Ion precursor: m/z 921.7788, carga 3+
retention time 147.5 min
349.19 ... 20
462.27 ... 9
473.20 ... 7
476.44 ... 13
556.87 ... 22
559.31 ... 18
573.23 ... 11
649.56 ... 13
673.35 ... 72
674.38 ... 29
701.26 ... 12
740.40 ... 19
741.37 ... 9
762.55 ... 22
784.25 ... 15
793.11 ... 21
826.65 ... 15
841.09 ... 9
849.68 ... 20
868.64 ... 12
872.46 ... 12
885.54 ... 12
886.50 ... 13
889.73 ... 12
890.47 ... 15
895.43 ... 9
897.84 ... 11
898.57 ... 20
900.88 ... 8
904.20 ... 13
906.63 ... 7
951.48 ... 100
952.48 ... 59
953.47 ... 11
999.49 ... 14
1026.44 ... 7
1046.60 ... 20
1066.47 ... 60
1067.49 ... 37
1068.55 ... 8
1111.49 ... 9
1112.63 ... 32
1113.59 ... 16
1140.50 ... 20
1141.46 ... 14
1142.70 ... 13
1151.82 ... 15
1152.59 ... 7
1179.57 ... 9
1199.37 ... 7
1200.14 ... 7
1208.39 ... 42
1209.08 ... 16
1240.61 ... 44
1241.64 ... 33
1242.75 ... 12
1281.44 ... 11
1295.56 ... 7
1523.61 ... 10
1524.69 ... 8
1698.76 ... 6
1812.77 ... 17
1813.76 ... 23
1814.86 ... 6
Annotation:
349.19 → y3
462.27 → y4
951.48 → y8
476.44 → y8 2+
1066.47 → y9
1179.57 → y10
1523.61 → y14
762.55 → y14 2+
826.65 → y15 2+
559.31 → b3
673.35 → b4
885.54 → b6
999.49 → b7
1112.63 → b8
556.87 → b8 2+
1240.61 → b9
649.56 → b10 2+
793.11 → b13 2+
849.68 → b14 2+
1812.77 → b15
1151.82 → b19 2+
1208.39 → b20 2+
1295.56 → b22 2+
897.84 → b15-H2O 2+
674.38 → b4 isotope
952.48 → y8 isotope
1067.49 → y9 isotope
1113.59 → b8 isotope
1241.64 → b9 isotope
1524.69 → y14 isotope
Proposed sequence: (+229.16)-TDLNPDNLQGGDDLDP(+15.99)NYVLSSR
Certainty: tentative

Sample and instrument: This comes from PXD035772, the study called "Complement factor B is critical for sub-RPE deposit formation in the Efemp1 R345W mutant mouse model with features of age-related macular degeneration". The sample was prepared from Mus musculus. Cleavage enzyme: trypsin. The instrument in this experiment was Orbitrap Fusion Lumos; ions were fragmented by CID. Fragments were measured at unit resolution, so match them within 0.5 m/z.